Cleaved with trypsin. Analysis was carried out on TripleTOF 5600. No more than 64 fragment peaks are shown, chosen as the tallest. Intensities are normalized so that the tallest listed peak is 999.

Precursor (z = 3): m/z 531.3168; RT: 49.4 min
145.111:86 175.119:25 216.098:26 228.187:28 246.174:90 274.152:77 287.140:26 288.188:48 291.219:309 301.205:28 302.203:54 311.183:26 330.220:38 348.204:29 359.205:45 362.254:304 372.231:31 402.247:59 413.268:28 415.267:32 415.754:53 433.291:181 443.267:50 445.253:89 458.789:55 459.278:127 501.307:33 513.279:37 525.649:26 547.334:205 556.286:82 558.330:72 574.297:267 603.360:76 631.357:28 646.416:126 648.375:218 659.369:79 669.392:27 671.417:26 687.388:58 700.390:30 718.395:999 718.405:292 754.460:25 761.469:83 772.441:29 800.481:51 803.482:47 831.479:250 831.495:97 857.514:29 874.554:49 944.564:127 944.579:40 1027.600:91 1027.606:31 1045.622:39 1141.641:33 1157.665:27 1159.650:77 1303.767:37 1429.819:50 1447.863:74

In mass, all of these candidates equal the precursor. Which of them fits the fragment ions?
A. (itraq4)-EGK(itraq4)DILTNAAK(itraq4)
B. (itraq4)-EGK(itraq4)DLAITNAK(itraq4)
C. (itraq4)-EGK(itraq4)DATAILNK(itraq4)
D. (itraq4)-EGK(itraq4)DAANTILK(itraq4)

A

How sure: 99%
Marked peaks:
291.219  y1 +K(itraq4)
362.254  y2 +A
433.291  y3 +A
547.334  y4 +N
648.375  y5 +T
761.469  y6 +L
874.554  y7 +I
274.152  b1 +(itraq4)-E
603.360  b3 +GK(itraq4)
718.395  b4 +D
831.479  b5 +I
944.564  b6 +L
1045.622  b7 +T
1159.650  b8 +N
631.357  y5-NH3
372.231  y6-H2O++
857.514  y7-NH3
700.390  b4-H2O
1027.600  b7-H2O
1141.641  b8-H2O
525.649  parent-NH3+++
216.098  int TN
445.253  int GK(itraq4)D
145.111  intact tag